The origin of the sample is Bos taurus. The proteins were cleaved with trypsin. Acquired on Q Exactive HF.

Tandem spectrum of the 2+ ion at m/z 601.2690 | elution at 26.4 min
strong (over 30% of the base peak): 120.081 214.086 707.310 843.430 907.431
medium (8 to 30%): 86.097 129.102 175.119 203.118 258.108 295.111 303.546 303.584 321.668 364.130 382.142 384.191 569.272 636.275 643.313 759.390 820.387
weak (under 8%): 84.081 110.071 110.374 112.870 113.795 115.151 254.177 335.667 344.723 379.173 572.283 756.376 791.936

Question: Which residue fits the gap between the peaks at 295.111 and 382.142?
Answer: Observed difference: 87.031. Matching residue: serine (S). Residue mass: 87.032.

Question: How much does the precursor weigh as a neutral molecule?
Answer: It comes to 1200.523 Da, via (m/z − 1.00728) × 2.

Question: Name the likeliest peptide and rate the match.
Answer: FM[Oxidation]SIAEQM[Oxidation]GR [99%]

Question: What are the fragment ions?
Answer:
  86.097 imm. L/I
  120.081 imm. F
  175.119 y1
  258.108 internal EQ
  295.111 b2
  364.130 b3-H2O
  379.173 y3
  382.142 b3
  569.272 precursor-CH4SO^2
  636.275 y5
  643.313 y6-CH4SO
  707.310 y6
  820.387 y7
  843.430 y8-CH4SO
  907.431 y8